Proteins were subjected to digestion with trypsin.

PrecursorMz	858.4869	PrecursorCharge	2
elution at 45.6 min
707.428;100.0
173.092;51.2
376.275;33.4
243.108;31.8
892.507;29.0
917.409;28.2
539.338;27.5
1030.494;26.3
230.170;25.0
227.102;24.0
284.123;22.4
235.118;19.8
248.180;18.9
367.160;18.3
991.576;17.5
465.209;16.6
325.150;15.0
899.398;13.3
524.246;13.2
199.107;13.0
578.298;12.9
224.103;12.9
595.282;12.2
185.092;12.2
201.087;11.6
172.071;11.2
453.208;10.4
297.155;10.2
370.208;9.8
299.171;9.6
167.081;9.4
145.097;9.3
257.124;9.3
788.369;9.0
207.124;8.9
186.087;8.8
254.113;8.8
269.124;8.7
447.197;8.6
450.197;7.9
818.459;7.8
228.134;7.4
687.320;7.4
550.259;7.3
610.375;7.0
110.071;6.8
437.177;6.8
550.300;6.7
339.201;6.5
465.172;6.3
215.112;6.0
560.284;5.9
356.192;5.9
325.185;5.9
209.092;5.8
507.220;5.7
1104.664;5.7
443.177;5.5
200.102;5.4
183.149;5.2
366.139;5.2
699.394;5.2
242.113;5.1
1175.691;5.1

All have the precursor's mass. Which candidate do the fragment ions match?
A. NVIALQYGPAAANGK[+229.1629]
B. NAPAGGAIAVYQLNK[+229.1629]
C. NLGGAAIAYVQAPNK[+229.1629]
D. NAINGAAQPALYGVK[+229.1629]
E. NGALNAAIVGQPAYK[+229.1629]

The peptide is NGALNAAIVGQPAYK[+229.1629] (E).

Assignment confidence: confident
Ion assignments: [(172.07, "b2"), (215.11, "a3"), (230.17, "cleaved tag"), (243.11, "b3"), (257.12, "int NAA"), (297.16, "int QPA"), (299.17, "int ALN"), (356.19, "b4"), (370.21, "int ALNA"), (376.28, "y1"), (453.21, "b5-NH3"), (524.25, "b6-NH3"), (539.34, "y2"), (595.28, "b7-NH3"), (610.38, "y3"), (707.43, "y4"), (818.46, "y5-NH3"), (892.51, "y6"), (991.58, "y7"), (1104.66, "y8"), (1175.69, "y9")]